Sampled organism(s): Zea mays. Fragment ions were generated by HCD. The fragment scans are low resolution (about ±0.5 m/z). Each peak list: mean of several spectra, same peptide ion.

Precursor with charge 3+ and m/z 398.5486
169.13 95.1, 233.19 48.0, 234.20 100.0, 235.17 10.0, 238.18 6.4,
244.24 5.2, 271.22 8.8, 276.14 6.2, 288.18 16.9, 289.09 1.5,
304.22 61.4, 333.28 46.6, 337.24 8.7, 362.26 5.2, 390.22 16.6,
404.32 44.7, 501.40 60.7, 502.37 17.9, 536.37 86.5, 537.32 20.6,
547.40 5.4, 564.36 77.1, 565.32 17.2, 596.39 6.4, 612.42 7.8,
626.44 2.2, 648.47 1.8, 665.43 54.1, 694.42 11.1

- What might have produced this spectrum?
  FRPYEPAVSK
Certainty: high, 99%
Competing matches: n/a

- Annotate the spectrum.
  234.20 (y2), 276.14 (a2), 304.22 (b2), 333.28 (y3), 404.32 (y4), 501.40 (y5), 502.37 (y5 13C), 536.37 (a4), 547.40 (b4-NH3), 564.36 (b4), 565.32 (b4 13C), 612.42 (y6-H2O)

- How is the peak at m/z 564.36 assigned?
  mz=564.36; ion=b4; description=the first 4 residues (FRPY), charge 1+

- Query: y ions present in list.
  y2, y3, y4 and y5.

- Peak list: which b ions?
  b2 and b4.

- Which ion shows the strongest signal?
  m/z 234.20 is identified as y2, representing the last 2 residues (SK), charge 1+.